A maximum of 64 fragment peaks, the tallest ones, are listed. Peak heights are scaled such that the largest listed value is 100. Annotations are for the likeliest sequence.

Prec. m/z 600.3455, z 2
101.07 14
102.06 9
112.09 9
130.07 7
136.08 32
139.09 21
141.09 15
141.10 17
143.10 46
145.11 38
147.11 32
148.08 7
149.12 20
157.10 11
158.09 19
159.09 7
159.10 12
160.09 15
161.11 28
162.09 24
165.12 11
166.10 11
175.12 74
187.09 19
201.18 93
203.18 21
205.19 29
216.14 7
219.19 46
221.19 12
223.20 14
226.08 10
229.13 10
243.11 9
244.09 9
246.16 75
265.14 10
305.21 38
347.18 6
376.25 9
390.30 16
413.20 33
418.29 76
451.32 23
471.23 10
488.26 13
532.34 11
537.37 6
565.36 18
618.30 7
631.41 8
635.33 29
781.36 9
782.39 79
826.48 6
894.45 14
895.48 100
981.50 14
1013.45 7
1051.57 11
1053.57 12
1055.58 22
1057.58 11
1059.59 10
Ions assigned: 782.39 y6; 418.29 b1; 246.16 y2; 175.12 y1; 305.21 whole tag; 635.33 y5; 158.09 y1-17; 565.36 b2; 390.30 a1; 101.07 imm Q; 488.26 y4; 229.13 y2-17; 471.23 y4-17; 112.09 imm R-17; 618.30 y5-17; 826.48 b4; 537.37 a2
Likeliest peptide: [iTRAQ8plex]-IFFNQAR - 0.99
Mods: an iTRAQ 8-plex tag on the N-terminus
Molecular formula: C49[13C]7H86N15[15N]O13
Precursor mass error: -0.1 ppm
Neutral mass: 1198.676 Da
Residues the ladder does not order: none

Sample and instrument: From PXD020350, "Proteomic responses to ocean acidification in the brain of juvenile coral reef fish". organism=Acanthochromis polyacanthus. Conditions of this sample: material: whole brain; time: juvenile, 5 weeks old; extract: protein, tryptic peptides, SCX fractionated; mixed channels: control and elevated CO2 (short-term, long-term, inter-generational) for sensitive and tolerant parental phenotypes. The digesting enzyme was trypsin. The instrument in this experiment was Q Exactive HF.